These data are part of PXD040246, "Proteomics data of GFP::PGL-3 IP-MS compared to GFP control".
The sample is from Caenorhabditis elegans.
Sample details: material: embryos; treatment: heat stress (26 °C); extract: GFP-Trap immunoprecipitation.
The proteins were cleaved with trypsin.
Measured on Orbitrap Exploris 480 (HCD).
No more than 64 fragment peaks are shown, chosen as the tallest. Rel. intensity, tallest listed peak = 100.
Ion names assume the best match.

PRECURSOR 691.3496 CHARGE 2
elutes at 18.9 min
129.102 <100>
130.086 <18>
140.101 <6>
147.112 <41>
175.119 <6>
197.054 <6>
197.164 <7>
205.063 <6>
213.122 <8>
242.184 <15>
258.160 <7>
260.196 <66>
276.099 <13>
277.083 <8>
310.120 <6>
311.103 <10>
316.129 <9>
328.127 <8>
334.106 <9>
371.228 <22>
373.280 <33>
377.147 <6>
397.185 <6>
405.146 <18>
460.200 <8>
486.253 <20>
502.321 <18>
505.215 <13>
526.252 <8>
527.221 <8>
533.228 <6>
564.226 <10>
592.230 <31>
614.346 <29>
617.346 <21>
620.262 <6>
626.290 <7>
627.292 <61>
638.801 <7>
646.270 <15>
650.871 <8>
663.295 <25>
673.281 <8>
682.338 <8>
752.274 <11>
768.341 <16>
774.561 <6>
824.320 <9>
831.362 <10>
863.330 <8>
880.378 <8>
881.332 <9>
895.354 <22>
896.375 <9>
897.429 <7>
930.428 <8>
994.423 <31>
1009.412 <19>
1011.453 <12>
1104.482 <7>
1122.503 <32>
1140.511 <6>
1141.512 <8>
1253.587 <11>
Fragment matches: 147.11 (y1) | 260.20 (y2) | 373.28 (y3) | 502.32 (y4) | 617.35 (y5) | 768.34 (y6) | 1011.45 (y8) | 1140.51 (y9) | 1253.59 (y10) | 627.29 (y10++) | 242.18 (b2) | 371.23 (b3) | 486.25 (b4) | 614.35 (b5) | 880.38 (b7) | 1009.41 (b8) | 505.22 (b8++) | 1122.50 (b9) | 129.10 (y1-H2O) | 130.09 (y1-NH3) | 994.42 (y8-NH3) | 863.33 (b7-NH3) | 1104.48 (b9-H2O) | 682.34 (precursor-H2O++) | 1141.51 (y9 isotope)
Possible sequences:
  KIEDKC(+47.98)DEILK (90%)
Elemental formula: C57H100N14O23S
Theoretical neutral mass: 1380.6806 Da
Precursor error: +2.9 ppm
Matched intensity: 62%
Bond coverage: 10 of 10
From protein: Heat shock protein hsp-1 (hsp-1, P09446)
Organism: Caenorhabditis elegans
Precursor neutral mass: 1380.685 Da